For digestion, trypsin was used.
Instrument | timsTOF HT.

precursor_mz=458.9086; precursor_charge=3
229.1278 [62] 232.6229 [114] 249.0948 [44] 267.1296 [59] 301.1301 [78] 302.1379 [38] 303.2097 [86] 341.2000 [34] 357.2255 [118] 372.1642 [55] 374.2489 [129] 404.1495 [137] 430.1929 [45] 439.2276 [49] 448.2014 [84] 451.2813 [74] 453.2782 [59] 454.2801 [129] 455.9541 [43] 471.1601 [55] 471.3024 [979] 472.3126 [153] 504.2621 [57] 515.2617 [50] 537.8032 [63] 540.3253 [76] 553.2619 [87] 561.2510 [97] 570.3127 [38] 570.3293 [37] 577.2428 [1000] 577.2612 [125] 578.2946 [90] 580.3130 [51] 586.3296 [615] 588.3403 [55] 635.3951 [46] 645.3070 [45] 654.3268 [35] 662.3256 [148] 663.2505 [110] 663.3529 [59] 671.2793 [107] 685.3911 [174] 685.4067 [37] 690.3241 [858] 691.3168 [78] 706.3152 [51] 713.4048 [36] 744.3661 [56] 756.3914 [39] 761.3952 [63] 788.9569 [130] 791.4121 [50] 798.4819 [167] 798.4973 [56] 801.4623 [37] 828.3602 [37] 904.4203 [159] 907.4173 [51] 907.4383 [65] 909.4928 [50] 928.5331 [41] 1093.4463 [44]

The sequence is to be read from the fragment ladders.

Precursor (3+) at m/z 458.9086: neutral mass 1373.704 Da.

y ladder (C-terminus first), start = water + proton (19.018):
y2 303.2097: +284.1919 = a mass that would fit K + R
y3 374.2489: +71.0392 = A
y4 471.3024: +97.0535 = P
y5 586.3296: +115.0272 = D
y6 685.4067: +99.0771 = V
y7 798.4819: +113.0752 = L/I
What is left from the last y ion to MH+: 576.23 = an unread stretch

Reading from the N-terminal end, the b series starts at a proton (1.007):
b2 301.1301: +300.1228 = a mass that would fit H + Y, or N + W
b3 448.2014: +147.0713 = F
b4 577.2428: +129.0414 = E
b5 690.3241: +113.0813 = L/I
b7 904.4203: +214.0962 = a mass that would fit D + V

What the steps support is {300.1228}FELVDPA{284.1919}; they leave the rest open. Leu and Ile weigh the same, so both are written L.

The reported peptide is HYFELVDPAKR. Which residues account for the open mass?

300.1228: HY, 300.122 by calculation
284.1919: KR, 284.196 by calculation
Whole peptide: calculated 1373.709 Da, measured 1373.704.

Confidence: 99%
Explained peaks: b2 301.13, y2 303.21, y3-NH3 357.23, y3 374.25, b3-H2O 430.19, b3 448.20, y4-NH3 454.28, y4 471.30, y9(2+) 537.80, internal YFEL 553.26, b4 577.24, y5 586.33, a5 662.33, y6 685.41, b5 690.32, y7 798.48, b7 904.42